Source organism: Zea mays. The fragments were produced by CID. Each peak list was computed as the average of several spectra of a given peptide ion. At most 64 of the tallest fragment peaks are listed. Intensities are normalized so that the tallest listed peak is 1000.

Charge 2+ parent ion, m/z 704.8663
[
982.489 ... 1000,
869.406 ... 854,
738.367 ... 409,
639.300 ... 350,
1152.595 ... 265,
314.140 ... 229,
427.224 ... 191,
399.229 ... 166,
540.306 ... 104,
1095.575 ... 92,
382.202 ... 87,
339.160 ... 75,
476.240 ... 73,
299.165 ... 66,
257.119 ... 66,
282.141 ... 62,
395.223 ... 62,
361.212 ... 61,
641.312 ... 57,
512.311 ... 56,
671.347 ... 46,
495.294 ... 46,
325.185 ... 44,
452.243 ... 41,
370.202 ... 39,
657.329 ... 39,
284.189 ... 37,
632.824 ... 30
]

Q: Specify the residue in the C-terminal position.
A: Arginine (R)

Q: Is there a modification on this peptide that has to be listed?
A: No modification to report.

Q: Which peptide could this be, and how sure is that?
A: GAQGIIMVYDVSR - 99%

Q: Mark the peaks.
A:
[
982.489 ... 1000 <y8>,
869.406 ... 854 <y7>,
738.367 ... 409 <y6>,
639.300 ... 350 <y5>,
1152.595 ... 265 <y10>,
314.140 ... 229 <b4>,
427.224 ... 191 <b5>,
399.229 ... 166 <a5>,
540.306 ... 104 <b6>,
1095.575 ... 92 <y9>,
382.202 ... 87 <?>,
339.160 ... 75 <?>,
476.240 ... 73 <y4>,
299.165 ... 66 <internal QGI>,
257.119 ... 66 <b3>,
282.141 ... 62 <?>,
395.223 ... 62 <?>,
361.212 ... 61 <y3>,
641.312 ... 57 <?>,
512.311 ... 56 <a6>,
671.347 ... 46 <b7>,
495.294 ... 46 <?>,
325.185 ... 44 <?>,
452.243 ... 41 <?>,
370.202 ... 39 <internal AQGI>,
657.329 ... 39 <?>,
284.189 ... 37 <internal GII>,
632.824 ... 30 <?>
]

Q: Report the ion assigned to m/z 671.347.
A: The peak at m/z 671.347 comes from b7, that is, the first 7 residues (GAQGIIM), charge 1+.

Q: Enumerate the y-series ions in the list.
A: y3, y4, y5, y6, y7, y8, y9 and y10.

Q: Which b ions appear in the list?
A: b3, b4, b5, b6 and b7.